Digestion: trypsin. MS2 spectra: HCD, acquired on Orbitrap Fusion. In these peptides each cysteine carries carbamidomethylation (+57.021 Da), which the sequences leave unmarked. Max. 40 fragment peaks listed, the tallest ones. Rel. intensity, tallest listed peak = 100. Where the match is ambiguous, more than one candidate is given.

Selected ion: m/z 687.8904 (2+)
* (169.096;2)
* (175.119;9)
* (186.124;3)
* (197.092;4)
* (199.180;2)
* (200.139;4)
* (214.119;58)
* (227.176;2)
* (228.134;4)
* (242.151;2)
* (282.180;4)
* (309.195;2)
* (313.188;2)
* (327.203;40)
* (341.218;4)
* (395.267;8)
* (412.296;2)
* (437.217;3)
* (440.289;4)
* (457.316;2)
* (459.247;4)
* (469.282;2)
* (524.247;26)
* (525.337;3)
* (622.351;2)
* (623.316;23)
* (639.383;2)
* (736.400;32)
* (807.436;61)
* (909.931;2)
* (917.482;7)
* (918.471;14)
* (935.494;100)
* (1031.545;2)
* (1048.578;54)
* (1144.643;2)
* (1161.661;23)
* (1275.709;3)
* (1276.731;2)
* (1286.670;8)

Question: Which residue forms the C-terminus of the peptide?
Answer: R, that is, arginine.

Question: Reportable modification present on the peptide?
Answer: Negative.

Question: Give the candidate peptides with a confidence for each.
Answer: VNLLQALVSFDR
Reliability: 0.99

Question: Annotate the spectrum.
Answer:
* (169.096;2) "none"
* (175.119;9) "y1"
* (186.124;3) "a2"
* (197.092;4) "b2-NH3"
* (199.180;2) "internal-LL-CO"
* (200.139;4) "internal-NL-CO"
* (214.119;58) "b2"
* (227.176;2) "internal-LL"
* (228.134;4) "internal-NL"
* (242.151;2) "internal-LQ"
* (282.180;4) "none"
* (309.195;2) "b3-H2O"
* (313.188;2) "internal-LQA"
* (327.203;40) "b3"
* (341.218;4) "internal-NLL"
* (395.267;8) "none"
* (412.296;2) "none"
* (437.217;3) "y3"
* (440.289;4) "b4"
* (457.316;2) "none"
* (459.247;4) "y8-H2O++"
* (469.282;2) "none"
* (524.247;26) "y4"
* (525.337;3) "none"
* (622.351;2) "b6-NH3"
* (623.316;23) "y5"
* (639.383;2) "b6"
* (736.400;32) "y6"
* (807.436;61) "y7"
* (909.931;2) "none"
* (917.482;7) "y8-H2O"
* (918.471;14) "y8-NH3"
* (935.494;100) "y8"
* (1031.545;2) "y9-NH3"
* (1048.578;54) "y9"
* (1144.643;2) "y10-NH3"
* (1161.661;23) "y10"
* (1275.709;3) "y11"
* (1276.731;2) "none"
* (1286.670;8) "none"

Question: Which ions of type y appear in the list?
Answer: y1, y3, y4, y5, y6, y7, y8, y9, y10 and y11.

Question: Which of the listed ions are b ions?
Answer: b2, b3, b4 and b6.

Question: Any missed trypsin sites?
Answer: Zero missed sites.